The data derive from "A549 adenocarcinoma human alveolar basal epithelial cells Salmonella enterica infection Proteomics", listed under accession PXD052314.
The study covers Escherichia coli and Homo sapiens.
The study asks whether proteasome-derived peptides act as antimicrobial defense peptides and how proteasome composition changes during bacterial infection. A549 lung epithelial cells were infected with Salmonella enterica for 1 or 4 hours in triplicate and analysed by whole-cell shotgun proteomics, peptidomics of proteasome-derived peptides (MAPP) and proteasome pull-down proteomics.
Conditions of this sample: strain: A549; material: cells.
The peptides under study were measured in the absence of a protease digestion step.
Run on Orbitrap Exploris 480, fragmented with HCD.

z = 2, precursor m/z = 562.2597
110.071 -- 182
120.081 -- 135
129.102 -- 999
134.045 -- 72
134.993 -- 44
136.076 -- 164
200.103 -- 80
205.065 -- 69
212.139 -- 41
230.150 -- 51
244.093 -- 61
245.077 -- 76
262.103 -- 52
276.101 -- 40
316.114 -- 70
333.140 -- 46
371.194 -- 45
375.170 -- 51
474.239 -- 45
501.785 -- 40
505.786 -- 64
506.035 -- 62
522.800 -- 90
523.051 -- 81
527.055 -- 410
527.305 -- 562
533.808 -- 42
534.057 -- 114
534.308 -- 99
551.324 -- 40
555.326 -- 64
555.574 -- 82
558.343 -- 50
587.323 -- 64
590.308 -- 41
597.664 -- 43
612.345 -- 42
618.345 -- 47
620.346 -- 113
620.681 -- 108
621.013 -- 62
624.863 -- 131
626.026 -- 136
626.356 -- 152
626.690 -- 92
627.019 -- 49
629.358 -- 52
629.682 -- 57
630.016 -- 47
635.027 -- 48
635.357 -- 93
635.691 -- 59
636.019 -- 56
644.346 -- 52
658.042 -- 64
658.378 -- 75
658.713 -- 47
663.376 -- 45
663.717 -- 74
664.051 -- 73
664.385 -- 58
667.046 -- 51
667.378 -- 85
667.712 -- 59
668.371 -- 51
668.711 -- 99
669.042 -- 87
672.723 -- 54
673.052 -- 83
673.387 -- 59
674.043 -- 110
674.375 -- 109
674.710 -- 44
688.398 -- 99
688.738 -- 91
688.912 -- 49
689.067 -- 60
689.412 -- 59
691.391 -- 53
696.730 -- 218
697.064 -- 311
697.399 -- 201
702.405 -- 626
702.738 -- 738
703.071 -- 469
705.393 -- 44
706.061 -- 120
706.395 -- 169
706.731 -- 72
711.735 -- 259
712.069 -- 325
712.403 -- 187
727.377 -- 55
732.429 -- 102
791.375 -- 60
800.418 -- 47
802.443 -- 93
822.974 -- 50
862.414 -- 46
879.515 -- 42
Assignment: MKDVLGM[Oxidation]AQD, probability 90%
Formula: C45H78N12O17S2; Calculated mass: 1122.5049 Da; Precursor error: -0.1 ppm; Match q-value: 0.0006; Residues the ladder does not order: M1-D3
Peak annotations: 134.045 y1; 244.093 y2-H2O; 245.077 y2-NH3; 262.103 y2; 316.114 y3-NH3; 333.140 y3; 375.170 b3; 474.239 b4; 587.323 b5; 644.346 b6; 727.377 b7-CH4SO; 791.375 b7; 862.414 b8